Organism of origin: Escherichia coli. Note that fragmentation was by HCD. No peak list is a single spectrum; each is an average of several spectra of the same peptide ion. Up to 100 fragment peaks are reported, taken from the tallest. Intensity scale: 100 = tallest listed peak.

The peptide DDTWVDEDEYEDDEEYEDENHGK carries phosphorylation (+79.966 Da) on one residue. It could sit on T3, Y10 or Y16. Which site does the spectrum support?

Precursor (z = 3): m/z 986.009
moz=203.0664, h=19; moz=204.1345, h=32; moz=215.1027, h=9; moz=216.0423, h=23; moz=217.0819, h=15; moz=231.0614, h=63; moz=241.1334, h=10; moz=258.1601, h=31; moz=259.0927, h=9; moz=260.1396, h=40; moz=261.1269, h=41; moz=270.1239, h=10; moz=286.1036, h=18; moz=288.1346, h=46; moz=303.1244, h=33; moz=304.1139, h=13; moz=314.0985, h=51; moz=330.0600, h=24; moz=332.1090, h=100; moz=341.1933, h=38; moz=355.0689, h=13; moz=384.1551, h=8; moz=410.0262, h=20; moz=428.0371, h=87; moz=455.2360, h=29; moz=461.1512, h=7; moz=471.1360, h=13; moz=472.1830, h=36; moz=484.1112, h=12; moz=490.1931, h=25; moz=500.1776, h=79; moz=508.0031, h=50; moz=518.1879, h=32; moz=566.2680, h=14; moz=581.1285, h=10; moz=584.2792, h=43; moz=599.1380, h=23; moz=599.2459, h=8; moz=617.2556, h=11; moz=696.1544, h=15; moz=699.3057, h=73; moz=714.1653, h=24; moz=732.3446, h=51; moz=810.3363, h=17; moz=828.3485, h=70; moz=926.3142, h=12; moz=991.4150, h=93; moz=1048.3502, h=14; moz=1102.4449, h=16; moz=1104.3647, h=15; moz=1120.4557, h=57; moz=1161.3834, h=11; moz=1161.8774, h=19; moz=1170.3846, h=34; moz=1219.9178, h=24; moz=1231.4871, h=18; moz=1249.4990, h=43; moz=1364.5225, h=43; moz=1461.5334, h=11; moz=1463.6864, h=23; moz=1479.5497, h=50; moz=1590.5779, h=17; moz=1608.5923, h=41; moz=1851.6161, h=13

When tested against y8 at 991.4150, y9 at 1120.4557 and y12 at 1479.5497, the placement at Y10 holds and the placement at Y16 does not. It is Y10, and not T3, that fits b3 at 332.1090, b4 at 518.1879 and y18++ at 1170.3846. DDTWVDEDEY[+79.9663]EDDEEYEDENHGK, with Y10 as the site.

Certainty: 99%
Peak labels: 332.1090: b3, 991.4150: y8, 500.1776: b4-H2O, 699.3057: y6, 828.3485: y7, 231.0614: b2, 1120.4557: y9, 314.0985: b3-H2O, 1479.5497: y12, 288.1346: internal TW, 1364.5225: y11, 1249.4990: y10, 584.2792: y5, 1608.5923: y13, 260.1396: internal TW-CO, 341.1933: y3, 1170.3846: y18++, 518.1879: b4, 204.1345: y2, 455.2360: y4, 490.1931: a4, 1219.9178: y19++, 216.0423: imm. Y(ph), 203.0664: a2, 1161.8774: y18-NH3++, 1231.4871: y10-H2O, 810.3363: y7-H2O, 1590.5779: y13-H2O, 1102.4449: y9-H2O, 217.0819: internal DT, 1104.3647: y17-NH3++, 1048.3502: y16++, 566.2680: y5-H2O, 304.1139: a3, 1851.6161: y14, 926.3142: y14++, 1461.5334: y12-H2O, 1161.3834: y18-H2O++, 617.2556: b5, 270.1239: internal TW-H2O, 259.0927: internal EE, 215.1027: internal VD, 599.2459: b5-H2O